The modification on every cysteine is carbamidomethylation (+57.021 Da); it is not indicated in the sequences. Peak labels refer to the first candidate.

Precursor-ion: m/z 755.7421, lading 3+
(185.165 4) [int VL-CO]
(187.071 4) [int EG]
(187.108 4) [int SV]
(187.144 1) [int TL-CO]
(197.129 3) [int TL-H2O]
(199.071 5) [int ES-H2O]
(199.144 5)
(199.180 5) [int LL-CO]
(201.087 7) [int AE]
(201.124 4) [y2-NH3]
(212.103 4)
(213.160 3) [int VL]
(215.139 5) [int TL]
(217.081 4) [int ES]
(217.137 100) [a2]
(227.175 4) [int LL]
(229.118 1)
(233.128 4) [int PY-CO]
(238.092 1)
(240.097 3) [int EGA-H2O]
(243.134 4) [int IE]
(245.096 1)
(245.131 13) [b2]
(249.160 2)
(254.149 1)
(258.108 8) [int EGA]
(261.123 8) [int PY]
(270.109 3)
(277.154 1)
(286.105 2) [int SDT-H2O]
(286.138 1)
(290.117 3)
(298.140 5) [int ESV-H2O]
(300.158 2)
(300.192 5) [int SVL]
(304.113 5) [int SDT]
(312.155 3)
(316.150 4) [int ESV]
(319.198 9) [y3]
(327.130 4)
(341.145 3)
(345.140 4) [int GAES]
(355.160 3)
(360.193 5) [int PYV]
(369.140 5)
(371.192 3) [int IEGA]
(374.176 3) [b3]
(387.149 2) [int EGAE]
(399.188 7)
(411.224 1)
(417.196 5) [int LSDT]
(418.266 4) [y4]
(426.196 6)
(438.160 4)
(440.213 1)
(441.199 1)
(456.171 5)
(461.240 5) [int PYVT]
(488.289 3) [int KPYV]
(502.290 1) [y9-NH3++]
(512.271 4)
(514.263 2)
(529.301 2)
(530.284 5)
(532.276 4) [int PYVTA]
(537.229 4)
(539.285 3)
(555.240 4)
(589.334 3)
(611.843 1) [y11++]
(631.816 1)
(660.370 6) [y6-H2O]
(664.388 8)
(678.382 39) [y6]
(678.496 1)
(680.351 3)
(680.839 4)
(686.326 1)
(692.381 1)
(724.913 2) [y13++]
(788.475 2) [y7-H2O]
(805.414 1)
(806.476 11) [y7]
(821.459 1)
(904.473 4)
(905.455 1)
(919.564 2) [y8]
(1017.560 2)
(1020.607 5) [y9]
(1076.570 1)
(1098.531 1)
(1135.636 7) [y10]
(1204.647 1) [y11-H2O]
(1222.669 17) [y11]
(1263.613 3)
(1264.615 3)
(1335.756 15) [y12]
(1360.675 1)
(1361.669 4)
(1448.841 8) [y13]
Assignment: MIEGAESVLLSDTLKPYVTAK - 99%
Mass error: +3.1 ppm
Explained intensity: 73%
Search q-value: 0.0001
From protein: Uncharacterized protein (LMXM_09_1510, E9AN04)
Protein positions: 829-849
Species: Leishmania mexicana
Order not shown by the fragments: M1-I2, G4-V8, P16-Y17, T19-K21

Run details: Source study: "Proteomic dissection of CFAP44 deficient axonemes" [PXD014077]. Biological source: Leishmania mexicana MHOM/GT/2001/U1103. The sample: strain: MHOM/GT/2001/U1103 Cas9 T7; material: flagellar skeletons (axonemes) of promastigotes; genotype: parental (Cas9 T7); extract: detergent- and salt-insoluble flagellar skeleton fraction. Enzyme used for proteolysis: trypsin. The measurements used Q Exactive as the mass spectrometer and HCD for fragmentation.